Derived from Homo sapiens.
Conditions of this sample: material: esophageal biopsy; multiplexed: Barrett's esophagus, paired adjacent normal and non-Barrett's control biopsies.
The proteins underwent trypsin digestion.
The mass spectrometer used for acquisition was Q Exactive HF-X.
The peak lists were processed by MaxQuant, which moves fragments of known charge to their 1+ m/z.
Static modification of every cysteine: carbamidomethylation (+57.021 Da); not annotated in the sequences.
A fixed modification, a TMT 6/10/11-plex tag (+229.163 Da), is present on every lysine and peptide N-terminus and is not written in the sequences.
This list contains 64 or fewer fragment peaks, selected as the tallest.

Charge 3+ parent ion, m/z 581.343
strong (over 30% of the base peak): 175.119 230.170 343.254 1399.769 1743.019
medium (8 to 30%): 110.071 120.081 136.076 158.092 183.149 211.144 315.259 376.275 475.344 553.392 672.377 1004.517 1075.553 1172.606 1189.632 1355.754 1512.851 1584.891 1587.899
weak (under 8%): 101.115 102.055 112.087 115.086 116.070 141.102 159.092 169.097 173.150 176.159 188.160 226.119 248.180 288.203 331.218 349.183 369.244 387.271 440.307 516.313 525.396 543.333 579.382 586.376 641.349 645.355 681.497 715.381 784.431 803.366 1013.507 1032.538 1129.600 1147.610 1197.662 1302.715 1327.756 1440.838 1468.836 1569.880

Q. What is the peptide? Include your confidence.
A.
- IPLPAGYREEIVR (99%)

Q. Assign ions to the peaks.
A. E immonium 102.055; R-NH3 immonium 112.087; Y immonium 136.076; internal-PA-CO 141.102; y_1-NH3 158.092; internal-PA 169.097; y_1 175.119; internal-PL-CO 183.149; internal-PL 211.144; internal-PAG 226.119; whole tag 230.170; a_1 315.259; b_1 343.254; y_3 387.271; b_2 440.307; y_4 516.313; a_3 525.396; b_3 553.392; y_5 645.355; y_6-NH3 784.431; y_8-NH3 1004.517; y_9-NH3 1075.553; y_10-NH3 1172.606; y_10 1189.632; y_11 1302.715; a_10 1327.756; b_10 1355.754; y_12 1399.769; a_11 1440.838; b_11 1468.836